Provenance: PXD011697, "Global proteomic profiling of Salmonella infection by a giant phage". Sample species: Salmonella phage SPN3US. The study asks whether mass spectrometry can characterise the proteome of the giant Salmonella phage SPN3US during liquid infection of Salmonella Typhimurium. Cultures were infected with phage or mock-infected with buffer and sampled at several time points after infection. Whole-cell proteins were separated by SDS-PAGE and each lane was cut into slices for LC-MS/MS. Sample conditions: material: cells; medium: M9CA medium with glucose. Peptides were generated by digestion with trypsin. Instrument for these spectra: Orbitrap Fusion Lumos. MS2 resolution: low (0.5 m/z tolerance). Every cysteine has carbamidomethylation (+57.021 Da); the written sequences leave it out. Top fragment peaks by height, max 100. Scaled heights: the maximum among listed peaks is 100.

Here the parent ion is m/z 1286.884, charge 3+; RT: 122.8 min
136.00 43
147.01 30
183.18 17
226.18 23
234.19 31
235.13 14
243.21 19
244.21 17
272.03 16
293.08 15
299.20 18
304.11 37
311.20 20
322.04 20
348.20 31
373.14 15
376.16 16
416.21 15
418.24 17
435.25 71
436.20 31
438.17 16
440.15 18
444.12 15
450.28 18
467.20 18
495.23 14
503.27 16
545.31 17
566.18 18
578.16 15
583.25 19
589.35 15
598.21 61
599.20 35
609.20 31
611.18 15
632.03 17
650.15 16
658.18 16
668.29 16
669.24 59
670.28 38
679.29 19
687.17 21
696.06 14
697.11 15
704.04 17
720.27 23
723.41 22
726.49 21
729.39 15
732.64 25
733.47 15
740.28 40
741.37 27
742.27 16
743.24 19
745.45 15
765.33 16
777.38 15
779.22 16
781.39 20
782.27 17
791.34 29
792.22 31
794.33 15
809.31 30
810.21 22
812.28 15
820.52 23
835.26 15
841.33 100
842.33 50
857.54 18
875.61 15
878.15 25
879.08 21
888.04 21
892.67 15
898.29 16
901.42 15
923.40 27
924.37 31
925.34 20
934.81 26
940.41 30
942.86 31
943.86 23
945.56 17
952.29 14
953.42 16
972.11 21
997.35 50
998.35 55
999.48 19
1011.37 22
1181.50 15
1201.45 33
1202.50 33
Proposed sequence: NQDNHSINSQNGDGVGYTMAYEFDGFGVTAAYSNSK (confidence 90%)
PTMs: none
Molecular formula: C164H236N46O61S
Explained intensity: 32%
Bond coverage: 13 of 35
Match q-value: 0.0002
Order taken from the database: N1-H5, S6-I7, N8-D24, G25-F26
Peak assignments: {"imm(Y)": 136.00, "y1": 147.01, "y2": 234.19, "y3": 348.20, "y4": 435.25, "a4": 444.12, "y5": 598.21, "b5": 609.20, "y6": 669.24, "y7": 740.28, "b7-NH3": 792.22, "b7": 809.31, "y8": 841.33, "y8 isotope": 842.33, "b8 or y9-NH3": 923.40, "y9": 940.41, "y10": 997.35, "y12": 1201.45}